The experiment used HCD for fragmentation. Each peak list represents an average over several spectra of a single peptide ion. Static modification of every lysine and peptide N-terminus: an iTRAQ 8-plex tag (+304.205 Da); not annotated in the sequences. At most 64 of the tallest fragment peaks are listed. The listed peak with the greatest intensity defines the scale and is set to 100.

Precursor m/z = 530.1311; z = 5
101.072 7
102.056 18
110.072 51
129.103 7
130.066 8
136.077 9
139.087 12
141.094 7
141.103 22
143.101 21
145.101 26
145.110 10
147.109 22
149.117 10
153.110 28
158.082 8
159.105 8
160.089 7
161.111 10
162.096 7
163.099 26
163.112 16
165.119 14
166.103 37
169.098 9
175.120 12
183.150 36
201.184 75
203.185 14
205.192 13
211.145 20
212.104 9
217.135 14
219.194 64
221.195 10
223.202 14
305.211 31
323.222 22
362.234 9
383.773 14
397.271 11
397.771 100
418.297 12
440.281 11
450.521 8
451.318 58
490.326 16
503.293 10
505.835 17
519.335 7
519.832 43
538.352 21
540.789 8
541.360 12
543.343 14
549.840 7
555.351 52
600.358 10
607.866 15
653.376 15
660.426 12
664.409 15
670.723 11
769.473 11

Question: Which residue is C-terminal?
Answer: The residue is lysine (K).

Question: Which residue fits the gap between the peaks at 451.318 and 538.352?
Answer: Subtraction gives 87.034, which matches the residue mass of serine (S) (87.032).

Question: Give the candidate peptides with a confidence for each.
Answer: GKPFAPLLEKN[Deamidated]SK (confidence 0.99)

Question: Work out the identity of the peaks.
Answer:
imm. E	102.056
tag ion	305.211
b1	362.234
b2^2+	397.771
y1	451.318
b4^2+	519.832
y2	538.352
y4^2+	543.343
b5^2+	555.351
y5^2+	607.866
y3	653.376
b7^2+	660.426
y6^2+	664.409
y8^2+	769.473